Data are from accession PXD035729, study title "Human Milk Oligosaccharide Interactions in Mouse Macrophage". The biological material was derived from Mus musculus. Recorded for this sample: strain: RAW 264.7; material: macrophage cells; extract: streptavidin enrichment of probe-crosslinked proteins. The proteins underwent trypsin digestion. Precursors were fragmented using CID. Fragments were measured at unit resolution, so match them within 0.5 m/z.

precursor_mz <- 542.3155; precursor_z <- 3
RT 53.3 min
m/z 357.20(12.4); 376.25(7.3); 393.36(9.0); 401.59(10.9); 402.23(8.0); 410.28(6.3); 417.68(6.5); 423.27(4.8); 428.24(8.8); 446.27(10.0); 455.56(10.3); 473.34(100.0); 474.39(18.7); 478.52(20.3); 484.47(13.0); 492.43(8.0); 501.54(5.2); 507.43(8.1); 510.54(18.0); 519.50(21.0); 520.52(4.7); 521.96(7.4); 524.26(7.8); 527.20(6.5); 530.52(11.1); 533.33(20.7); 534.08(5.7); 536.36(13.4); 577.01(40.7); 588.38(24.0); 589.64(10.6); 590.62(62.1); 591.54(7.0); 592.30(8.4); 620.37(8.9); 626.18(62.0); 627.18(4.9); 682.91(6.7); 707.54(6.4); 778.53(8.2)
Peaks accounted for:
357.20  b4-H2O
376.25  y1
428.24  b5-H2O
446.27  b5
473.34  y2
474.39  y2 isotope
484.47  y9+++
510.54  b8-H2O++
519.50  b8++
533.33  b6
536.36  p-H2O+++
577.01  b9++
588.38  y3
590.62  y6++
626.18  y7++
Leading candidate: SSSIASFK[+229.1629]DPK[+229.1629]
Match probability: 0.99
Molecular formula: C67[13C]8H123N15[15N]2O22; Calculated mass: 1623.9238 Da; Mass error: +0.6 ppm; Matched intensity: 68%; Bond coverage: 7 of 10; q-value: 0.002; Observed mass: 1623.925 Da; Order taken from the database: S3-I4, F7-K8